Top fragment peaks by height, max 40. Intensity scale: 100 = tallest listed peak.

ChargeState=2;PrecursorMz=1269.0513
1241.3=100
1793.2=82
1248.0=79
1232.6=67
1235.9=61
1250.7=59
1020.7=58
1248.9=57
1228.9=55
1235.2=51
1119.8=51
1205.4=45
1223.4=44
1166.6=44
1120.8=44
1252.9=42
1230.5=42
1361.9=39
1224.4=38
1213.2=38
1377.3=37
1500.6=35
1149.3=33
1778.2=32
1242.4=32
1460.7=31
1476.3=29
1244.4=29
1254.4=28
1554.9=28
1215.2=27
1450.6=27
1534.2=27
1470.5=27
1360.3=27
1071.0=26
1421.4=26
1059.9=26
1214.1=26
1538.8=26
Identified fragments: 1020.7 is y9 | 1119.8 is y10 | 1120.8 is y10 M+1 | 1361.9 is y12
Likeliest peptide: VTGNTASEDDADLEVGDNPDEFAR (90%)
Calculated monoisotopic mass: 2536.0837 Da; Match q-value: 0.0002; Order not fixed by the main ion series: V1-D12, L13-E14, G16-R24

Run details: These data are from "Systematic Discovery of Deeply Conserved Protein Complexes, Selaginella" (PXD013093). Species of origin: Selaginella moellendorffii. The sample: run type: fraction series; material: green tissue; extract: native protein extract, size exclusion chromatography; fraction: SEC fraction 20. The peptides come from proteins digested with trypsin. Instrument | Orbitrap Fusion Lumos. Fragment masses are of low resolution, good to about 0.5 m/z.